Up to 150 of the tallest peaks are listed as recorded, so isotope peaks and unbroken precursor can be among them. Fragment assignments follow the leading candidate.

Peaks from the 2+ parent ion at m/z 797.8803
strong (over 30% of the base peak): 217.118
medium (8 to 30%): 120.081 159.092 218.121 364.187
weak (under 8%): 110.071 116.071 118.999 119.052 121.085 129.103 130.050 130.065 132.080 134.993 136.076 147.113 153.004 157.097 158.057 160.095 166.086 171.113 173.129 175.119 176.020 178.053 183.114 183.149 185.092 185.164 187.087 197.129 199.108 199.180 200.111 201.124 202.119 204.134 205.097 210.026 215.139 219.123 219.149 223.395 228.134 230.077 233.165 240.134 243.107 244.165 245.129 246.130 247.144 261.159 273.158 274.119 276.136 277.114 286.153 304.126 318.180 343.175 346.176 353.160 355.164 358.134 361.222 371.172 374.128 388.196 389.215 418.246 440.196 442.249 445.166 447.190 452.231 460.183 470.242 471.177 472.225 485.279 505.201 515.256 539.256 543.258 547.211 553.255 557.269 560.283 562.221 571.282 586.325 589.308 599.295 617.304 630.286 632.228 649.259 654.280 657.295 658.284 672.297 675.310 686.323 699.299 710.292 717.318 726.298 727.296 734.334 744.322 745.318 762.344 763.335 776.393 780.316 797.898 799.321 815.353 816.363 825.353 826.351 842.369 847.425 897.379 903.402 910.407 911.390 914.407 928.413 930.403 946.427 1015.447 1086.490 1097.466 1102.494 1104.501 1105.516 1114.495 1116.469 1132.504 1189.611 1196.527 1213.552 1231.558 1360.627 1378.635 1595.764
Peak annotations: y(2) +PT (217.118) | y(3) +F (364.187) | b(2) +LG (171.113) | b(3) +F (318.180) | b(4) +A (389.215) | b(6) +GN (560.283) | b(7) +D (675.310) | b(8) +S (762.344) | b(10) +PS (946.427) | b(11) +W (1132.504) | b(13) +VF (1378.635) | y(2)-H2O (199.108) | y(3)-H2O (346.176) | b(6)-NH3 (543.258) | b(7)-H2O (657.295) | b(7)-NH3 (658.284) | b(8)-NH3 (745.318) | b(9)-NH3 (842.369) | b(10)-H2O (928.413) | b(11)-H2O (1114.495) | b(13)-H2O (1360.627) | a(4) (361.222) | SP-CO internal (157.097) | SP internal (185.092) | GF internal (205.097) | VF-CO internal (219.149) | ND internal (230.077) | AGN internal (243.107) | FP internal (245.129) | VF internal (247.144) | SW internal (274.119) | GFA internal (276.136) | WV internal (286.153) | PSW-H2O internal (353.160) | AGND internal (358.134) | PSW internal (371.172) | GNDS internal (374.128) | PSWV internal (470.242) | PSWVF internal (617.304) | imm. F (120.081) | imm. W (159.092) | imm. F M+1 (121.085) | imm. W M+1 (160.095) | y(2)-H2O M+1 (200.111) | y(2) M+1 (218.121) | y(2) M+2 (219.123) | FP internal M+1 (246.130)
Best match: LGFAGNDSPSWVFPT - 99%
Calculated monoisotopic mass: 1593.7464 Da
Error: -0.2 ppm
Matched intensity: 72%
Source protein: Actin-related protein 3 (ARP3, P47117)
Residues: 20-34
Species: Saccharomyces cerevisiae
Observed mass: 1593.746 Da
Order not fixed by the main ion series: L1-G2, G5-N6, P9-S10, P14-T15

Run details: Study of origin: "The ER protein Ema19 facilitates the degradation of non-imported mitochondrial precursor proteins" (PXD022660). Species in the dataset: Chlamydomonas reinhardtii and Saccharomyces cerevisiae. The sample: material: cell lysate; medium: full medium with 2% glucose; extract: GFP-Trap co-immunoprecipitation, on-bead tryptic digest. Peptides were produced with trypsin as the protease. MS/MS acquired on Q Exactive HF. The software merged each recognised isotope cluster into one peak at charge 1.